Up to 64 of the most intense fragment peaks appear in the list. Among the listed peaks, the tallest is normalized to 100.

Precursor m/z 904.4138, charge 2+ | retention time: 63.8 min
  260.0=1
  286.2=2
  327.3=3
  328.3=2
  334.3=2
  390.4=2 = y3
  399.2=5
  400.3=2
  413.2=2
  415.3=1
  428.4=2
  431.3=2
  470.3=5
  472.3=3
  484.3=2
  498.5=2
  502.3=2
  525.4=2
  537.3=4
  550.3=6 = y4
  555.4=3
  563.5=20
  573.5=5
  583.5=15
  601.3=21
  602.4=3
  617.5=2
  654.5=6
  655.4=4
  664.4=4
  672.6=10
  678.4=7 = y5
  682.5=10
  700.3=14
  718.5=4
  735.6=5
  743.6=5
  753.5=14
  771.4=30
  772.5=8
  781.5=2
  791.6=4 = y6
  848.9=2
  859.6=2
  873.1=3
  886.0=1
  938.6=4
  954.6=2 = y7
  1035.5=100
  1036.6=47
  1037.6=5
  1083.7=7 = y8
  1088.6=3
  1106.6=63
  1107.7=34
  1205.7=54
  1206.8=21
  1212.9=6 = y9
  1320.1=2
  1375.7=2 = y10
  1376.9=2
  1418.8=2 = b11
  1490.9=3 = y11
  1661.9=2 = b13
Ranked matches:
* VFADYEEYIKC(+57.02)QDK [fairly high, 90%]
Mods: carbamidomethylation on C11
Theoretical neutral mass: 1806.8135 Da
Share of listed intensity explained: 7%
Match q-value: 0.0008
Measured neutral mass: 1806.813 Da
Residues whose order the peaks leave open: V1-A3, Q12-D13

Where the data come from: Proteolysis: trypsin. Fragments were measured at unit resolution, so match them within 0.5 m/z.